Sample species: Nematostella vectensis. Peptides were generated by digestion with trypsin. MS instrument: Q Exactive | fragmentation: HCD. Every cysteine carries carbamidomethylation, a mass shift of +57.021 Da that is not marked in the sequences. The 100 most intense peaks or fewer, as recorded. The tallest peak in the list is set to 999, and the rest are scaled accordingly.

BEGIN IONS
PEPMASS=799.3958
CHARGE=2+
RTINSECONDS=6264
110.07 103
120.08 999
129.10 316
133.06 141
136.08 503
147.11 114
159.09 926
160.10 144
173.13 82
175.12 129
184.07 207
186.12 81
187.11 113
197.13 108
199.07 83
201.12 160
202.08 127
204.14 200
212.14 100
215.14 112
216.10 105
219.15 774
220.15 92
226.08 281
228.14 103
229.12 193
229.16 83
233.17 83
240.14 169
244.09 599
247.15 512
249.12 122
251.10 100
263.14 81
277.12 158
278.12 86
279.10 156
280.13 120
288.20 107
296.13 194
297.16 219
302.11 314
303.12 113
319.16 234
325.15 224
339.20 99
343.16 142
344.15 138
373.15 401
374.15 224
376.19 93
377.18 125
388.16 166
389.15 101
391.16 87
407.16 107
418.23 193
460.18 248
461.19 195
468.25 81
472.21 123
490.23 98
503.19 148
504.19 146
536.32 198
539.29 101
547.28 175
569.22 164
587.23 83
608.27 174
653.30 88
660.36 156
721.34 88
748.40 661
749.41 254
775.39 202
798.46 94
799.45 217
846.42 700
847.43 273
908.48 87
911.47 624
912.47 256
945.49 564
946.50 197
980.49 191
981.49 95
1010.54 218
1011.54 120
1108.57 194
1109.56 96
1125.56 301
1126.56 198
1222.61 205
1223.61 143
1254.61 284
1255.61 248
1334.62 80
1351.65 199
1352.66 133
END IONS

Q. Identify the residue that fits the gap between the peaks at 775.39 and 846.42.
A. Taking the difference yields 71.03, in agreement with alanine (A), residue mass 71.04.

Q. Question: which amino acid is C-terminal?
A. The residue is lysine (K).

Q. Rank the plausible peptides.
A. VFENYVADIEVDGK
Match confidence: secure
Competing matches: none

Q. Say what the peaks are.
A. 147.11: y1+ +K; 204.14: y2+ +G; 319.16: y3+ +D; 418.23: y4+ +V; 547.28: y5+ +E; 660.36: y6+ +I; 775.39: y7+ +D; 846.42: y8+ +A; 945.49: y9+ +V; 1108.57: y10+ +Y; 1222.61: y11+ +N; 1351.65: y12+ +E; 247.15: b2+ +VF; 376.19: b3+ +E; 490.23: b4+ +N; 653.30: b5+ +Y; 129.10: y1-H2O+; 186.12: y2-H2O+; 187.11: y2-NH3+; 1334.62: y12-NH3+; 219.15: a2+; 344.15: internal-EVD; 373.15: internal-FEN-H2O; 377.18: internal-NYV; 389.15: internal-ENY-H2O; 391.16: internal-FEN; 407.16: internal-ENY; 120.08: imm F; 136.08: imm Y; 220.15: a2+ isotope; 374.15: internal-FEN-H2O isotope; 847.43: y8+ isotope; 946.50: y9+ isotope; 1223.61: y11+ isotope; 1352.66: y12+ isotope